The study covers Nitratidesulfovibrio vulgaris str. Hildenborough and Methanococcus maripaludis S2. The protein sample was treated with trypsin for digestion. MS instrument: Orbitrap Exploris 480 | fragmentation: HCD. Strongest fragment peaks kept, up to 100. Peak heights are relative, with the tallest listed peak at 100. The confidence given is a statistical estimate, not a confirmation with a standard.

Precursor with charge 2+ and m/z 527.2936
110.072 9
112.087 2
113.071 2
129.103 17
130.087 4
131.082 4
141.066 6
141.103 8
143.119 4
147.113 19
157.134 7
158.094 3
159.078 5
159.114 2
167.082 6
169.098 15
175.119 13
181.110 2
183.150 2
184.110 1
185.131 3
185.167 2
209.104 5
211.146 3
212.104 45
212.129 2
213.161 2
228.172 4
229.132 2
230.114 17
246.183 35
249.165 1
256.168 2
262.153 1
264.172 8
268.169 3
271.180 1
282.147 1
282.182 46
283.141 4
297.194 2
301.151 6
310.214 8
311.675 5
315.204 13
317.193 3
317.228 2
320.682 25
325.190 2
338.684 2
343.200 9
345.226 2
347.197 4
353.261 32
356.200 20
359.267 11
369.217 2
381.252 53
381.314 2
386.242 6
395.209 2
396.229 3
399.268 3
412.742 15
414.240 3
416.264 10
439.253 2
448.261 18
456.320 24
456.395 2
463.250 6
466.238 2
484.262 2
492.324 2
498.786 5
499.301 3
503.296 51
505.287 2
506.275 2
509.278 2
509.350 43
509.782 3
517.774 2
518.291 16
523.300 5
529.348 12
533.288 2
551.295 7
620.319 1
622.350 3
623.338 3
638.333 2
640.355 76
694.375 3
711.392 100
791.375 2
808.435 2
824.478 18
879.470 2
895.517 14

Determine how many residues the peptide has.
Length: 11 residues.

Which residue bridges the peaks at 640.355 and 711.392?
gap=71.037; residue=alanine (A); residue mass=71.037

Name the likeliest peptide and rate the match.
GTAIAHSVAAR
Certainty: 0.90
Runners-up: none in contention

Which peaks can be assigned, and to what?
110.072 imm H; 112.087 imm R-NH3; 131.082 a2; 141.066 b2-H2O; 157.134 int(AI-CO); 158.094 y1-NH3; 159.078 b2; 175.119 y1; 181.110 int(AH-CO); 185.131 int(AI); 209.104 int(AH); 212.104 b3-H2O; 229.132 y2-NH3; 230.114 b3; 256.168 int(AIA); 311.675 y6-H2O 2+; 315.204 a4; 317.193 y3; 320.682 y6 2+; 325.190 b4-H2O; 343.200 b4; 347.197 y7-H2O 2+; 356.200 y7 2+; 386.242 a5; 396.229 b5-H2O; 412.742 y8 2+; 414.240 b5; 416.264 y4; 439.253 y9-H2O 2+; 448.261 y9 2+; 498.786 y10 2+; 503.296 y5; 518.291 p-H2O 2+; 523.300 a6; 533.288 b6-H2O; 551.295 b6; 620.319 b7-H2O; 622.350 y6-H2O; 638.333 b7; 640.355 y6; 711.392 y7; 808.435 b9; 824.478 y8; 879.470 b10; 895.517 y9

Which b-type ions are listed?
b2, b3, b4, b5, b6, b7, b9 and b10.